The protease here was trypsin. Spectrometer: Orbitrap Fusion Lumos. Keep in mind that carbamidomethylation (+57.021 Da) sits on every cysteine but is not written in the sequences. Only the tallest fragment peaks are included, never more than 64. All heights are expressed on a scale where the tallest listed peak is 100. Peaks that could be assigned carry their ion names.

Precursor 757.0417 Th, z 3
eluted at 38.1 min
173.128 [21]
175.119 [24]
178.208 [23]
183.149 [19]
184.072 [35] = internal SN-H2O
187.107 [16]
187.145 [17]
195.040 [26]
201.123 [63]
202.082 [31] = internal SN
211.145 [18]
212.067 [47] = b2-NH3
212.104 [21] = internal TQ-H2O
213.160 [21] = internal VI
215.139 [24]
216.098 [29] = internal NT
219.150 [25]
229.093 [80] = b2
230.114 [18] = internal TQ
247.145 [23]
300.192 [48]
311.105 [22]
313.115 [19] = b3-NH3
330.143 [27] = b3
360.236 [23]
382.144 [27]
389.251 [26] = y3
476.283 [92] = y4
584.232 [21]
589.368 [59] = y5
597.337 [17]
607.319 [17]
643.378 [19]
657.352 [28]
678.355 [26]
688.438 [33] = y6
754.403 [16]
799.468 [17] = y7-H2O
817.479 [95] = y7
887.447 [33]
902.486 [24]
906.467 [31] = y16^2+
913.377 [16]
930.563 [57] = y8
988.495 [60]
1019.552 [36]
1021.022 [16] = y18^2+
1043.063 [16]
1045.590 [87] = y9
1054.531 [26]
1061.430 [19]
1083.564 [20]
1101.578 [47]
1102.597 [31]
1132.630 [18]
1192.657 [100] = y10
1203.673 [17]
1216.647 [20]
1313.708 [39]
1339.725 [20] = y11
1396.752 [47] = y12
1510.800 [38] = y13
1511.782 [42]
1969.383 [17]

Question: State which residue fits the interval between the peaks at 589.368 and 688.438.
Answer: A difference of 99.070 is observed; it matches valine (V), residue mass 99.068.

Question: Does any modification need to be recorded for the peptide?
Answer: Negative.

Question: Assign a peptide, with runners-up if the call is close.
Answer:
1. NNTQSDVNGFFDIEVISNKK [high, 99%]
Apparently also in the isolation window: TVVLLTDEPSLAAGK (2+, m/z 757.43): b2 201.123, b3 300.192, y7 643.378, y9 887.447, y10 988.495, y11 1101.578